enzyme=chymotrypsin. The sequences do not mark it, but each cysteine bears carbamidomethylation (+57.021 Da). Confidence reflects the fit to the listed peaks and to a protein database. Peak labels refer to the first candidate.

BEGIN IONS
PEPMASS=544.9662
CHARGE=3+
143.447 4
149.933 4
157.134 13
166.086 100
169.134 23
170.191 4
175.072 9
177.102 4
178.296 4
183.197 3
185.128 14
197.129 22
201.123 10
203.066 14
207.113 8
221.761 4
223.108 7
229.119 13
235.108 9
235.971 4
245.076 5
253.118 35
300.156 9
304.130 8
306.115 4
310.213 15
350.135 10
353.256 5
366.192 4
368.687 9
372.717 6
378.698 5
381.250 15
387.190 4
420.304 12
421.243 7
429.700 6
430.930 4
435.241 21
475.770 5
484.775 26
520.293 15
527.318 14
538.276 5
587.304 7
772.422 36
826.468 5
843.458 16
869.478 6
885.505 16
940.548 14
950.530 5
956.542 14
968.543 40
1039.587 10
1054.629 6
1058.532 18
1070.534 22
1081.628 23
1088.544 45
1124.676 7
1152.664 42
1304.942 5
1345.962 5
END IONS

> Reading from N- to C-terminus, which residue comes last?
Phenylalanine, i.e. F.

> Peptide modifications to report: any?
None.

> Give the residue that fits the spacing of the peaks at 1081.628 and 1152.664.
The spacing of 71.036 matches alanine (A), whose residue mass is 71.037.

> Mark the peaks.
- LA-CO internal, 157.13
- y1+, 166.09
- PV-CO internal, 169.13
- DS-CO internal, 175.07
- LA internal, 185.13
- PV internal, 197.13
- DL-CO internal, 201.12
- DS internal, 203.07
- DL internal, 229.12
- y2-H2O+, 235.11
- ED internal, 245.08
- y2+, 253.12
- AID internal, 300.16
- LPV internal, 310.21
- y3-H2O+, 350.14
- PVLA internal, 381.25
- AIDS internal, 387.19
- b8++, 435.24
- b9-H2O++, 475.77
- b9++, 484.78
- b7+, 772.42
- y8-H2O+, 843.46
- b8+, 869.48
- a9+, 940.55
- b9-H2O+, 950.53
- y9-H2O+, 956.54
- b9+, 968.54
- b10+, 1081.63
- a11+, 1124.68
- b11+, 1152.66

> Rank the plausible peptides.
GKTKEDLPVLAIDSF (99%)

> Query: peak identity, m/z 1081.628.
Identity of m/z 1081.628: b10+ - the first 10 residues (GKTKEDLPVL), charge 1+.

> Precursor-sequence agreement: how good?
We calculate m/z 544.9663, so the error is -0.2 ppm.

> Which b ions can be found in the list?
b7, b8, b9, b10 and b11.

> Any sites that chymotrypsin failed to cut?
Number missed: 1, directly after L10.